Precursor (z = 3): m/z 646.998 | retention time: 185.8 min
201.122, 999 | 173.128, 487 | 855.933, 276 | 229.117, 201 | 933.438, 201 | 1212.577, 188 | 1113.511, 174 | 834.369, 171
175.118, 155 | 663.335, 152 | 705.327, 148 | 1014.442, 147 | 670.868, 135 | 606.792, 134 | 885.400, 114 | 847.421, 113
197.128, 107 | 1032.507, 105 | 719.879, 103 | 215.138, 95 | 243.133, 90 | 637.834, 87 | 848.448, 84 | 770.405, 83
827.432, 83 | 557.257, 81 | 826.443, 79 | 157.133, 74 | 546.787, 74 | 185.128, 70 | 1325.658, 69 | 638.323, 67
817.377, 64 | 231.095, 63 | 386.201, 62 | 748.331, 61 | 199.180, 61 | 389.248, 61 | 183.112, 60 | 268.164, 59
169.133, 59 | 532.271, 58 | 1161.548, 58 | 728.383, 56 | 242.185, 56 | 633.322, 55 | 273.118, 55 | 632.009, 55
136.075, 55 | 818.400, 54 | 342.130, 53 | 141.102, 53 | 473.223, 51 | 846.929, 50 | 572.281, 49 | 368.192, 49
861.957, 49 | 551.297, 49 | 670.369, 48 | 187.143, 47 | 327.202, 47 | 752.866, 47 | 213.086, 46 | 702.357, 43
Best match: DLGNTLLVVEHDEDTIR
Conf.: 50%
Alternative assignments: DLGNTLIVVEHDEDTIR 50%
Precursor neutral mass: 1937.972 Da
Annotated peaks (top candidate): y1 (175.118), int(TL-CO) (187.143), int(TL-H2O) (197.128), a2 (201.122), int(TL) (215.138), b2 (229.117), int(GNT) (273.118), int(LGNT) (386.201), y3 (389.248), y9++ (557.257), y10++ (606.792), y5 (633.322), y11++ (663.335), y12++ (719.879), y13++ (770.405), b15-H2O++ (817.377), y15-H2O++ (846.929), y15-NH3++ (847.421), y15++ (855.933), y7 (885.400), y8 (1014.442), y9 (1113.511), y10 (1212.577), y11 (1325.658)

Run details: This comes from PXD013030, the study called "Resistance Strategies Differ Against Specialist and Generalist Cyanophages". Peptides were produced with trypsin as the protease. The peptide ions were fragmented by HCD; the mass spectrometer was Q Exactive.